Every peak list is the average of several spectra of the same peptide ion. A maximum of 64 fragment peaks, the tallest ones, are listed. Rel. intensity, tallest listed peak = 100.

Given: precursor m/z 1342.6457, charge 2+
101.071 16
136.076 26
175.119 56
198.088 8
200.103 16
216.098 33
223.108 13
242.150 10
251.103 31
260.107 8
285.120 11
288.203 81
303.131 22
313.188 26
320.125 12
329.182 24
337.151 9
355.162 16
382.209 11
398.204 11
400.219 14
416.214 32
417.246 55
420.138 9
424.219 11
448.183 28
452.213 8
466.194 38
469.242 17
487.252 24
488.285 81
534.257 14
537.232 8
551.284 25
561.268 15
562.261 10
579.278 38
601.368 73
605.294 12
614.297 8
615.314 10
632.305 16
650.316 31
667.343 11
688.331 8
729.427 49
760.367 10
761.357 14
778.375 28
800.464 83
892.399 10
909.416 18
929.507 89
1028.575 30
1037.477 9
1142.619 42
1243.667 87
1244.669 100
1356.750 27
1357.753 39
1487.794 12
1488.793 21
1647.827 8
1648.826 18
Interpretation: YSSQLAQMQC(cam)MITNVEAQLAEIR
Match confidence: near certain, 99%
Chemical formula: C112H186N32O38S3 | Calculated monoisotopic mass: 2683.2768 Da
Marked peaks: 101.071 (imm. Q) | 136.076 (imm. Y) | 175.119 (y1) | 198.088 (internal SQ-18) | 200.103 (internal AQ) | 216.098 (internal SQ) | 223.108 (a2) | 242.150 (internal QL) | 251.103 (b2) | 260.107 (internal QM) | 285.120 (internal SSQ-18) | 288.203 (y2) | 303.131 (internal SSQ) | 313.188 (internal QLA) | 320.125 (b3-18) | 329.182 (internal SQL) | 400.219 (y3-17) | 416.214 (internal SSQL) | 417.246 (y3) | 420.138 (internal MQC(cam)) | 448.183 (b4-18) | 466.194 (b4) | 488.285 (y4) | 551.284 (a5) | 561.268 (b5-18) | 579.278 (b5) | 601.368 (y5) | 632.305 (b6-18) | 650.316 (b6) | 729.427 (y6) | 760.367 (b7-18) | 778.375 (b7) | 800.464 (y7) | 909.416 (b8) | 929.507 (y8) | 1028.575 (y9) | 1037.477 (b9) | 1142.619 (y10) | 1243.667 (y11) | 1244.669 (y11 iso1) | 1356.750 (y12) | 1357.753 (y12 iso1) | 1487.794 (y13) | 1488.793 (y13 iso1) | 1647.827 (y14)

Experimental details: This sample is of Homo sapiens origin. The data were collected using HCD fragmentation.